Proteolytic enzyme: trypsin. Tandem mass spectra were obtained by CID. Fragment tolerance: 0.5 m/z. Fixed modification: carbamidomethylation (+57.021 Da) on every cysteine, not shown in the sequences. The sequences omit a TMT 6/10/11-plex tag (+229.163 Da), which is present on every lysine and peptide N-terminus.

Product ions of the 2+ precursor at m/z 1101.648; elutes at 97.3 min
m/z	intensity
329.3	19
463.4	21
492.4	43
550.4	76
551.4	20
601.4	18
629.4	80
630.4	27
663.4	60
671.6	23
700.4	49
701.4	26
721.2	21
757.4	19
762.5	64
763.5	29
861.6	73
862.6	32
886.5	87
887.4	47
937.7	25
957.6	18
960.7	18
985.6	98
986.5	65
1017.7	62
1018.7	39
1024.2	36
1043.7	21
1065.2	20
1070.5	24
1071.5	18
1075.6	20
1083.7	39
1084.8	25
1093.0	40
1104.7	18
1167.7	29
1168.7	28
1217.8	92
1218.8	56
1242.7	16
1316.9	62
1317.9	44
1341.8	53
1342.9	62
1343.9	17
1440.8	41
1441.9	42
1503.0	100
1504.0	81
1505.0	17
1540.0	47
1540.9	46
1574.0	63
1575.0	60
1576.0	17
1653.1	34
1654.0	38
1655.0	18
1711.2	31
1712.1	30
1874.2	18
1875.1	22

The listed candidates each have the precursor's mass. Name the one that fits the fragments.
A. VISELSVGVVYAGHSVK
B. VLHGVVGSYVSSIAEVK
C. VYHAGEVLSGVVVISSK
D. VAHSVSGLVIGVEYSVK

C, VYHAGEVLSGVVVISSK.

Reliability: very strong, 99%
Marked peaks: y13+ = 1503.0, b7+ = 985.6, y10+ = 1217.8, b6+ = 886.5, y13+ isotope = 1504.0, b3+ = 629.4, y3+ = 550.4, y6+ = 861.6, b7+ isotope = 986.5, y5+ = 762.5, y14+ = 1574.0, y8+ = 1017.7, y11+ = 1316.9, y14+ isotope = 1575.0, y4+ = 663.4, y10+ isotope = 1218.8, b11+ = 1341.8, b4+ = 700.4, b6+ isotope = 887.4, b13+ = 1540.0, b13+ isotope = 1540.9, y11+ isotope = 1317.9, b2+ = 492.4, b12+ isotope = 1441.9, b12+ = 1440.8, precursor-H2O++ = 1093.0, y8+ isotope = 1018.7, b14+ isotope = 1654.0, b14+ = 1653.1, y6+ isotope = 862.6, y15+ = 1711.2, y15+ isotope = 1712.1, b9-H2O+ = 1167.7, y5+ isotope = 763.5, b3+ isotope = 630.4, b4+ isotope = 701.4, y16++ = 937.7, b11++ = 671.6, y16+ isotope = 1875.1, y2+ = 463.4, y3+ isotope = 551.4, b5+ = 757.4, b1+ = 329.3, a3+ = 601.4, a7+ = 957.6, y16+ = 1874.2, y9+ = 1104.7, y7+ = 960.7, b10+ = 1242.7